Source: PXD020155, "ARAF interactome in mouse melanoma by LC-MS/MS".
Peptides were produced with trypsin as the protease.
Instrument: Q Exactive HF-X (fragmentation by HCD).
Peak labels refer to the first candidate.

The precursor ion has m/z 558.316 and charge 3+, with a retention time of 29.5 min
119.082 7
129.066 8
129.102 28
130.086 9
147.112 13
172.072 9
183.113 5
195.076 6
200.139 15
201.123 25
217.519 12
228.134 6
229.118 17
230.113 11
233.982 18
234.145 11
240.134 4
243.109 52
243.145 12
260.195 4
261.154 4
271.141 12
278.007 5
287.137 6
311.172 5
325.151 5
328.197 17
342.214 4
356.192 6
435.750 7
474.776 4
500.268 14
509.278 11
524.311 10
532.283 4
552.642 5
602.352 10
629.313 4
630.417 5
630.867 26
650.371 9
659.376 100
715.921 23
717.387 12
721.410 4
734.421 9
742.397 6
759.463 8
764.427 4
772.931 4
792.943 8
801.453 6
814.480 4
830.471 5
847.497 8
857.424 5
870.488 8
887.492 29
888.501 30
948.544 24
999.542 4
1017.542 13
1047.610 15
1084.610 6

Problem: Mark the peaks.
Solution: y13^2 (659.38), b3 (243.11), y1-H2O (129.10), y12^2 (630.87), int(VT) (201.12), y8 (948.54), y14^2 (715.92), a4 (328.20), y9 (1047.61), int(NL-CO) (200.14), y1 (147.11), y6-NH3 (717.39), int(GGGV) (271.14), y2 (234.15), y9^2 (524.31), y11^2 (602.35), y1-NH3 (130.09), y6 (734.42), y13-H2O^2 (650.37), int(GN) (172.07), y7 (847.50), b2 (129.07), y16-NH3^2 (792.94), int(NL) (228.13), b4 (356.19), y16^2 (801.45), int(VT-H2O) (183.11), prec-NH3^3 (552.64), y7-NH3 (830.47), y15^2 (772.93), y15-NH3^2 (764.43), y8^2 (474.78)

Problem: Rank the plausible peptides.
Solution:
1) AGNLGGGVVTIERSKSK (confidence 99%)

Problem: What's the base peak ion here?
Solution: The ion at m/z 659.376 is y13^2, corresponding to the last 13 residues (GGGVVTIERSKSK), charge 2+.

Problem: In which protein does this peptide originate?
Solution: Large ribosomal subunit protein eL22 (Rpl22, P67984), residues 53 to 69.